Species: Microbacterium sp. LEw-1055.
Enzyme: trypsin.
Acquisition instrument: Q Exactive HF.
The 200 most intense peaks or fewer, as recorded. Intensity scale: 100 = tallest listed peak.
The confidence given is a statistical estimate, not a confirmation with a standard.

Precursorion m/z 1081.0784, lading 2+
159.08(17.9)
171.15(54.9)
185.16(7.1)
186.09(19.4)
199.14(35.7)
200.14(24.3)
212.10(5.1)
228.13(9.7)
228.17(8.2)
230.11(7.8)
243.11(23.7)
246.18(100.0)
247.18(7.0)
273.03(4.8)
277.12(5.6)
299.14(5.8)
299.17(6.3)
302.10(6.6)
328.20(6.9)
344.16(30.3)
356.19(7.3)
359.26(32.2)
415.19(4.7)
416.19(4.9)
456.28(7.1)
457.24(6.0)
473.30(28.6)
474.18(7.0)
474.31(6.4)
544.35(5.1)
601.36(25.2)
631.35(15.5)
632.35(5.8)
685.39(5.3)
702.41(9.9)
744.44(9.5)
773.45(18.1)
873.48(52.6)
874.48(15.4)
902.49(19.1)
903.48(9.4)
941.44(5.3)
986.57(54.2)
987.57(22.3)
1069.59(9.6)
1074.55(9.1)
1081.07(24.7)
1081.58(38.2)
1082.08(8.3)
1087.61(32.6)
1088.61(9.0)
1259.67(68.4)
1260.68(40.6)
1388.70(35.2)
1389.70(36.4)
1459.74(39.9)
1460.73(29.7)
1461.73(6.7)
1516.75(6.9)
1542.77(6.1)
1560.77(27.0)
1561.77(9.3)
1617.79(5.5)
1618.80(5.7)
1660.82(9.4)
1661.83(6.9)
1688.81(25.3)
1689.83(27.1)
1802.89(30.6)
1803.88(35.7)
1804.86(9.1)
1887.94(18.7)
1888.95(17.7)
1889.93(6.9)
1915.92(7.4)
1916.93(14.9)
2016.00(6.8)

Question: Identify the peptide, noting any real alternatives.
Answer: VVFERLELTGDEATGANIVK
Conf.: 99%

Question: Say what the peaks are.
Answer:
mz,ion
246.18,y2
359.26,y3
473.30,y4
544.35,y5
601.36,y6
702.41,y7
773.45,y8
902.49,y9
1074.55,y11
199.14,b2
631.35,b5
744.44,b6
873.48,b7
986.57,b8
1087.61,b9
1259.67,b11
1388.70,b12
1459.74,b13
1560.77,b14
1617.79,b15
1802.89,b17
228.17,y2-H2O
456.28,y4-NH3
685.39,y7-NH3
328.20,b3-H2O
457.24,b4-H2O
1069.59,b9-H2O
1542.77,b14-H2O
171.15,a2
159.08,TG internal
186.09,AN internal
200.14,NI-CO internal
212.10,ATG-H2O internal
228.13,NI internal
230.11,ATG internal
243.11,GAN internal
277.12,FE internal
299.17,ANI internal
302.10,GDE internal
344.16,TGAN internal
356.19,GANI internal
247.18,y2 M+1
474.31,y4 M+1
632.35,b5 M+1
874.48,b7 M+1
987.57,b8 M+1
1088.61,b9 M+1
1260.68,b11 M+1
1389.70,b12 M+1
1561.77,b14 M+1
1618.80,b15 M+1
1803.88,b17 M+1

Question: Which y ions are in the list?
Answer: y2, y3, y4, y5, y6, y7, y8, y9 and y11.